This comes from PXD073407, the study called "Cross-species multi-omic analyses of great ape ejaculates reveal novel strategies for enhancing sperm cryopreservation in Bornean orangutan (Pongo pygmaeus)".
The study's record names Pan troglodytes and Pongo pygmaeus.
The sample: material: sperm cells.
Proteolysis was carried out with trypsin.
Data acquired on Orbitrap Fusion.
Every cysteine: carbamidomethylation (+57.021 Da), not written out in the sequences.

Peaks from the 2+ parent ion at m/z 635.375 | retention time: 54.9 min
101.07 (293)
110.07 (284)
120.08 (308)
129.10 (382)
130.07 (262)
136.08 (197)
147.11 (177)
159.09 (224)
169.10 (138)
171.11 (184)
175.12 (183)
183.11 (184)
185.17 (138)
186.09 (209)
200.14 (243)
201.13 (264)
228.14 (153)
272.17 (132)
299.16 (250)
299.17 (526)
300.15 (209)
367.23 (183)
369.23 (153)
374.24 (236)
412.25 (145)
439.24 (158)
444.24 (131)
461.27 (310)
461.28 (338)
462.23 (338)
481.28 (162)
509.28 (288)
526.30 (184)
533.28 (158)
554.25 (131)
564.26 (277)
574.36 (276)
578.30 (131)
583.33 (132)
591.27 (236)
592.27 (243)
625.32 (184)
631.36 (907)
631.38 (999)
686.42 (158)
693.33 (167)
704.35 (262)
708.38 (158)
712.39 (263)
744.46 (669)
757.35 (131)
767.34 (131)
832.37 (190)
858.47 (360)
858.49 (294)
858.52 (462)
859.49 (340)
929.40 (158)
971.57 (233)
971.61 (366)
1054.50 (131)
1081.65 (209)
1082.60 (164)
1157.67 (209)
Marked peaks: y1 +K at 147.11, y3 +NI at 374.24, y4 +S at 461.27, y5 +I at 574.36, y6 +G at 631.38, y7 +I at 744.46, y8 +N at 858.49, y9 +L at 971.57, b2 +LG at 171.11, b3 +Q at 299.17, b4 +L at 412.25, b5 +N at 526.30, y1-H2O at 129.10, y4-NH3 at 444.24, y10-H2O at 1081.65, y10-NH3 at 1082.60, b5-NH3 at 509.28
Peptide: LGQLNIGISNIK
Confidence: 99%
Alternative assignments: none
Modifications: none | Molecular formula: C56H100N16O17 | Share of listed intensity explained: 33% | Neutral mass: 1268.735 Da | Residues whose order the peaks leave open: L1-G2, N10-I11